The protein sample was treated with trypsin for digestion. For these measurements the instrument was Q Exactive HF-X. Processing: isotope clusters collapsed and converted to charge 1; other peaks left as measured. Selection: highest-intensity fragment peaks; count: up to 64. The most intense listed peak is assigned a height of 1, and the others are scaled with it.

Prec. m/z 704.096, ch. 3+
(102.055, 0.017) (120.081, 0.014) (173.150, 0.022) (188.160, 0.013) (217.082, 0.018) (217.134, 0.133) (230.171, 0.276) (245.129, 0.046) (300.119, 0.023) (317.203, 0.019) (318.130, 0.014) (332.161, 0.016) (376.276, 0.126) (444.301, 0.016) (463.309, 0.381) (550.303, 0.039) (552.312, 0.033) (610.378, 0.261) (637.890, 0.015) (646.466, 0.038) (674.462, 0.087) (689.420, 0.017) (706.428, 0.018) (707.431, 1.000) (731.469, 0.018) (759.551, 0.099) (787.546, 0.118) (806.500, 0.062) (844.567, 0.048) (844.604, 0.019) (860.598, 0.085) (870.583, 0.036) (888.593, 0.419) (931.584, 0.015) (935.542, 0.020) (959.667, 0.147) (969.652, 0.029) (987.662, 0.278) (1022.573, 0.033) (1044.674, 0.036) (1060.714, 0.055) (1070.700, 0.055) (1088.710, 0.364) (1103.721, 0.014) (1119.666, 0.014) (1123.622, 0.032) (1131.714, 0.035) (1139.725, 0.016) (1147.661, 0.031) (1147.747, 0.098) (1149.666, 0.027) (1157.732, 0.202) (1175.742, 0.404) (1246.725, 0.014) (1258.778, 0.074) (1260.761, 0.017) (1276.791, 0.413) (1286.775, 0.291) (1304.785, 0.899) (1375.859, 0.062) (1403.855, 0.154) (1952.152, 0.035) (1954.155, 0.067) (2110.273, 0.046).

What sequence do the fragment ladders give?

Neutral mass 2109.266 Da (precursor m/z 704.096, 3+).

y ions in order from the C-terminus, measured from water plus a proton (19.018):
y1 376.276: +357.258 = K(+229.16)
y2 463.309: +87.033 = S
y3 610.378: +147.069 = F
y4 707.431: +97.053 = P
y5 806.500: +99.069 = V
y6 935.542: +129.042 = E
y7 1022.573: +87.031 = S
y8 1123.622: +101.049 = T
End of the y ladder to MH+: 986.65 = a gap (residues unknown)

b series, reading in from the N-terminus, initial value a proton (1.007):
b1 317.203: +316.196 = S with the terminal +229.16
b2 674.462: +357.259 = K(+229.16)
b3 787.546: +113.084 = L/I
b4 888.593: +101.047 = T
b5 987.662: +99.069 = V
b6 1088.710: +101.048 = T
b7 1175.742: +87.032 = S
b8 1304.785: +129.043 = E
b9 1403.855: +99.070 = V

It matches (tmt)-SK(tmt)ITVTSEVPFSK(tmt), which is 2109.265 Da by calculation. The ladders do not distinguish L from I.

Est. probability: 99%
Peak labels: imm E at 102.06; imm F at 120.08; int. SE at 217.08; int. PF-CO at 217.13; tag ion at 230.17; int. PF at 245.13; int. TSE-H2O at 300.12; b1 at 317.20; int. TSE at 318.13; int. PFS at 332.16; y1 at 376.28; y2 at 463.31; y3 at 610.38; a2 at 646.47; b2 at 674.46; y4-H2O at 689.42; y4 at 707.43; a3 at 759.55; b3 at 787.55; y5 at 806.50; a4 at 860.60; b4-H2O at 870.58; b4 at 888.59; y6 at 935.54; a5 at 959.67; b5-H2O at 969.65; b5 at 987.66; y7 at 1022.57; a6 at 1060.71; b6-H2O at 1070.70; b6 at 1088.71; y8 at 1123.62; a7 at 1147.75; b7-H2O at 1157.73; b7 at 1175.74; a8 at 1276.79; b8-H2O at 1286.78; b8 at 1304.79; a9 at 1375.86; b9 at 1403.86; parent at 2110.27